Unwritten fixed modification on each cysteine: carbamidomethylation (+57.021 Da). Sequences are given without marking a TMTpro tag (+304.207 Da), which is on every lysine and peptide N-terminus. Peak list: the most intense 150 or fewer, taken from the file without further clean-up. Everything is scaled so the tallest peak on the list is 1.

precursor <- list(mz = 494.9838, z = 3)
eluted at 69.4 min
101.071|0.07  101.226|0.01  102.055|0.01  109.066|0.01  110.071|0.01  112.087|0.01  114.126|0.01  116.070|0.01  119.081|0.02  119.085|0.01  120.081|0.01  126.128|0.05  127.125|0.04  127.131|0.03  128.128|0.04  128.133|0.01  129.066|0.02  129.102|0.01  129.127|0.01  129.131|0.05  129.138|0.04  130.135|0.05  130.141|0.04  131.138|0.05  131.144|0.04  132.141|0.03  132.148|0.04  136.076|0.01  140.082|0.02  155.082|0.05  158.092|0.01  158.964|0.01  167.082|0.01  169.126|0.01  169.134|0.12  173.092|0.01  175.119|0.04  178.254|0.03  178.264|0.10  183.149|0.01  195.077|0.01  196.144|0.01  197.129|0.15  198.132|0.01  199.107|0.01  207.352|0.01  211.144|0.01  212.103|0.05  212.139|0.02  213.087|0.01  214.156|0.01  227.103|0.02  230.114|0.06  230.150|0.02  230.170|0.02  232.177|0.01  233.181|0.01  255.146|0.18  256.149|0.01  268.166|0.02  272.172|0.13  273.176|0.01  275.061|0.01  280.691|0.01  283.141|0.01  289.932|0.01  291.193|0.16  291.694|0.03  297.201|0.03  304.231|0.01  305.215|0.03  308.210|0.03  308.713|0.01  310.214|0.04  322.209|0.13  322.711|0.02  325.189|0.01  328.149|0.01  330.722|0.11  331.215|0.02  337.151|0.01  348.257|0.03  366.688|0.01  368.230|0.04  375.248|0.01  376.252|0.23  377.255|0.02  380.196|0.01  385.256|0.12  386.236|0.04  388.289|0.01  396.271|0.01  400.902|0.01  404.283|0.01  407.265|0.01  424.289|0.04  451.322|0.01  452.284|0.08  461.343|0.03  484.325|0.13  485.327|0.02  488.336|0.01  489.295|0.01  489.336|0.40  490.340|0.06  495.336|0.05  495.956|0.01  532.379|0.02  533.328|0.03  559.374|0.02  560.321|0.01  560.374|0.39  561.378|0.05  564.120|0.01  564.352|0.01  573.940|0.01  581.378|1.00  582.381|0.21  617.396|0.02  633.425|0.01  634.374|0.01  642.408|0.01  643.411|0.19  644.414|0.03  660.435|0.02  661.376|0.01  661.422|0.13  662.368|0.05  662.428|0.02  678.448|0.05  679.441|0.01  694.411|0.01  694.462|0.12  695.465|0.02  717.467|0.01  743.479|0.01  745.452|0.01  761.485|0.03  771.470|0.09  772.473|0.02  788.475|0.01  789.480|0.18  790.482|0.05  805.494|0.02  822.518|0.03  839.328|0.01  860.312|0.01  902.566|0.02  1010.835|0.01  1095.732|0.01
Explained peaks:
| m/z | ion |
|---|---|
| 101.07 | imm. Q |
| 112.09 | imm. R-NH3 |
| 126.13 | reporter ion |
| 127.13 | reporter ion |
| 127.13 | reporter ion |
| 128.13 | reporter ion |
| 128.13 | reporter ion |
| 129.13 | reporter ion |
| 129.13 | reporter ion |
| 129.14 | reporter ion |
| 130.14 | reporter ion |
| 130.14 | reporter ion |
| 131.14 | reporter ion |
| 131.14 | reporter ion |
| 132.14 | reporter ion |
| 132.15 | reporter ion |
| 155.08 | AT-H2O internal |
| 158.09 | y1-NH3 |
| 169.13 | PV-CO internal |
| 173.09 | AT internal |
| 175.12 | y1 |
| 183.15 | LP-CO internal |
| 197.13 | PV internal |
| 198.13 | PV internal isotope |
| 211.14 | LP internal |
| 212.10 | TQ-H2O internal |
| 230.11 | TQ internal |
| 255.15 | y2-NH3 |
| 256.15 | y2-NH3 isotope |
| 272.17 | y2 |
| 273.18 | y2 isotope |
| 291.19 | y5 2+ |
| 291.69 | y5 2+ isotope |
| 305.22 | intact tag |
| 310.21 | LPV internal |
| 348.26 | a1 |
| 368.23 | y3-NH3 |
| 376.25 | b1 |
| 377.26 | b1 isotope |
| 385.26 | y3 |
| 407.27 | PVIP internal |
| 461.34 | a2 |
| 484.33 | y4 |
| 485.33 | y4 isotope |
| 489.30 | y9-NH3 2+ |
| 489.34 | b2 |
| 490.34 | b2 isotope |
| 532.38 | a3 |
| 560.37 | b3 |
| 561.38 | b3 isotope |
| 564.35 | y5-NH3 |
| 581.38 | y5 |
| 582.38 | y5 isotope |
| 633.43 | a4 |
| 643.41 | b4-H2O |
| 644.41 | b4-H2O isotope |
| 661.42 | b4 |
| 662.43 | b4 isotope |
| 694.46 | y6 |
| 695.47 | y6 isotope |
| 761.49 | a5 |
| 771.47 | b5-H2O |
| 772.47 | b5-H2O isotope |
| 789.48 | b5 |
| 790.48 | b5 isotope |
| 805.49 | y7-NH3 |
| 822.52 | y7 |
| 902.57 | b6 |
Putative IDs: {"ALATQLPVIPR": "99%"}
Formula: C62[13C]7H120N16[15N]2O17; Matched intensity: 79%; Bond coverage: 10 of 10; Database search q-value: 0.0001; Protein match: Oxaloacetate tautomerase Fahd2a, mitochondrial (Fahd2a, Q3TC72); Location: 83-93; Residues the ladder does not order: none

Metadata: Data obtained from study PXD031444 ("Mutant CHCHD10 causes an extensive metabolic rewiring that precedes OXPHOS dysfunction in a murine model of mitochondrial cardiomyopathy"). Taxonomy: Mus musculus. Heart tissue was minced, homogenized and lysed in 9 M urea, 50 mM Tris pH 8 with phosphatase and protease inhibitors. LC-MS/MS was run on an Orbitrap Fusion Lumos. Digestion protease: trypsin. Fragmentation by HCD; spectra measured on Orbitrap Fusion Lumos.